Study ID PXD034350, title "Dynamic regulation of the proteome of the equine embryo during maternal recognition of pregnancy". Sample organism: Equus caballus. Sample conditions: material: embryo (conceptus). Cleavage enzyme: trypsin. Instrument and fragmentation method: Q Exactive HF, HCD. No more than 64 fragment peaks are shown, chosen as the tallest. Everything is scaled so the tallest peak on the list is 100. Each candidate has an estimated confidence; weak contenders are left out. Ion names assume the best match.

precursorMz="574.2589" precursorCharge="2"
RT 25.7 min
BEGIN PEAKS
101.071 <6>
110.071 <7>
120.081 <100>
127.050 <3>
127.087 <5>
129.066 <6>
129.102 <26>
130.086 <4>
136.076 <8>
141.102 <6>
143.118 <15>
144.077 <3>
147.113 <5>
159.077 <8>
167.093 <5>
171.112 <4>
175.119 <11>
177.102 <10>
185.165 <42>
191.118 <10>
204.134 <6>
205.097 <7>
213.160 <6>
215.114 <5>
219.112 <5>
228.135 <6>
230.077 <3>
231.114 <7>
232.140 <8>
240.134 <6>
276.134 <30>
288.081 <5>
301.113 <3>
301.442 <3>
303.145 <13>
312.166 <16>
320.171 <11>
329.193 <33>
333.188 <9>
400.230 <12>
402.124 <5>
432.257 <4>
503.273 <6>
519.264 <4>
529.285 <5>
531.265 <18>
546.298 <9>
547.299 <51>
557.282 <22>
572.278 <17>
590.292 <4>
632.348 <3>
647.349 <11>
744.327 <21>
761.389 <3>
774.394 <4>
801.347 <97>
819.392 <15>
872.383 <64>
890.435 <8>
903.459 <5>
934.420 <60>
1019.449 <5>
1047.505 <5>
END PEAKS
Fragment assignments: y1+ (175.119), y2+ (232.140), y10+ (1019.449), b1+ (129.066), b3+ (301.113), b8+ (801.347), y2-NH3+ (215.114), y5-NH3+ (557.282), a1+ (101.071)
Rank 1: [+57.0215]-ADGGSERADGR
Chance of being right: 55%
Also possible: AD[+57.0215]GGSERADGR - 10%; ADGGSE[+57.0215]RADGR - 10%; ADGGSERAD[+57.0215]GR - 5%
Neutral mass: 1146.503 Da